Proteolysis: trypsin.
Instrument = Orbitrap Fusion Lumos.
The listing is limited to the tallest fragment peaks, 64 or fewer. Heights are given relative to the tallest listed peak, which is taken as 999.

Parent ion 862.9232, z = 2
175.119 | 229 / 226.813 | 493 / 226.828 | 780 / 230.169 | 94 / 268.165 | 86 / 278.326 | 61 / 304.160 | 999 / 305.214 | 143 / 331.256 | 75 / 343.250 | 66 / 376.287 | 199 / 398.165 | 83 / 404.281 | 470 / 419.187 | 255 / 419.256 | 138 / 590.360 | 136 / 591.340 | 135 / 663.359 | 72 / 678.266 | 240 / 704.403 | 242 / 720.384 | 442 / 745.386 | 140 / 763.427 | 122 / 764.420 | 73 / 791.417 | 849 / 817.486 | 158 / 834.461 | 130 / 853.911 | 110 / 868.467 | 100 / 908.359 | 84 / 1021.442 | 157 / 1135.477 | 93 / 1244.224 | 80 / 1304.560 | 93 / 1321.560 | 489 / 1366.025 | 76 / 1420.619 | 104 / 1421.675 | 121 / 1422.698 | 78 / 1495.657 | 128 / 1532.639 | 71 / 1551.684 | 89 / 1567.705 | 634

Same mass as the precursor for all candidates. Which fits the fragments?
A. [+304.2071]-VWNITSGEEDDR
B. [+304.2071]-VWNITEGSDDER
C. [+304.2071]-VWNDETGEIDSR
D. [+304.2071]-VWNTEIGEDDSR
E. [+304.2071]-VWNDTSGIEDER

Choice B, [+304.2071]-VWNITEGSDDER. Matched b and y ion counts: 9 for A, 13 for B, 7 for C, 8 for D and 10 for E.

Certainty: 99%
Labelled peaks: 175.119 y1, 304.160 y2, 419.187 y3, 678.266 y6, 908.359 y8, 1021.442 y9, 1135.477 y10, 1321.560 y11, 404.281 b1, 590.360 b2, 704.403 b3, 817.486 b4, 1421.675 b10, 376.287 a1, 853.911 prec-H2O(2+), 305.214 tag ion